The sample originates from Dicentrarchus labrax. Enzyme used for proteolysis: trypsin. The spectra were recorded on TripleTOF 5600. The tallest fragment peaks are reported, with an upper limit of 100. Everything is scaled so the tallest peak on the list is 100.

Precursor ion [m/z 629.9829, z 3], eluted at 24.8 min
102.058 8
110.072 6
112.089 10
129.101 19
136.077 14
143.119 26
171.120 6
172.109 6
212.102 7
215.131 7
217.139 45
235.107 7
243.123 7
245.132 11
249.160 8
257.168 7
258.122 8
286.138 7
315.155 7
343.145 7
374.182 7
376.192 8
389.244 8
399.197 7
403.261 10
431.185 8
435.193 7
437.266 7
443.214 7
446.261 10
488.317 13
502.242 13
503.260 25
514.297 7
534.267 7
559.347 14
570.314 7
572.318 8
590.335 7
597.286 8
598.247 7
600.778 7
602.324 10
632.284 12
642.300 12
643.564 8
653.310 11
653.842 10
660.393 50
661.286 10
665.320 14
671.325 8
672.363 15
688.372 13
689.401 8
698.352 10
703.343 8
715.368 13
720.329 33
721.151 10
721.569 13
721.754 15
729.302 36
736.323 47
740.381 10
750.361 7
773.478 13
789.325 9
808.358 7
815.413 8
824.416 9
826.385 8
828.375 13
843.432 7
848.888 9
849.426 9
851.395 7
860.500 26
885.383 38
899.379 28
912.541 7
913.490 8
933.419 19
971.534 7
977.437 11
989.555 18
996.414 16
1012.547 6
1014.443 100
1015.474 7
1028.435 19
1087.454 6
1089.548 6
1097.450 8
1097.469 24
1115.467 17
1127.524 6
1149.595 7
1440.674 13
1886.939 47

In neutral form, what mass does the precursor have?
Neutral mass = 3 × (m/z − 1.00728) = 1886.927 Da.

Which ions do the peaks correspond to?
660.393 = y6, 736.323 = b6, 899.379 = b7, 860.500 = y8, 1028.435 = b8, 989.555 = y9, 1115.467 = b9, 559.347 = y5, 136.077 = imm Y, 773.478 = y7, 488.317 = y4, 112.089 = imm R-NH3, 389.244 = y3, 1097.450 = b9-H2O, 750.361 = b13^2+, 971.534 = y9-H2O

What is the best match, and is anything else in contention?
RTEEGYYESITAVELK
Est. probability: 0.99

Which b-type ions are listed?
b6, b7, b8, b9 and b13.

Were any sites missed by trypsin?
Missed cleavages: 1; C-terminal to R1.

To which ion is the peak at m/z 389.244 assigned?
m/z 389.244 = y3; the last 3 residues (ELK), charge 1+.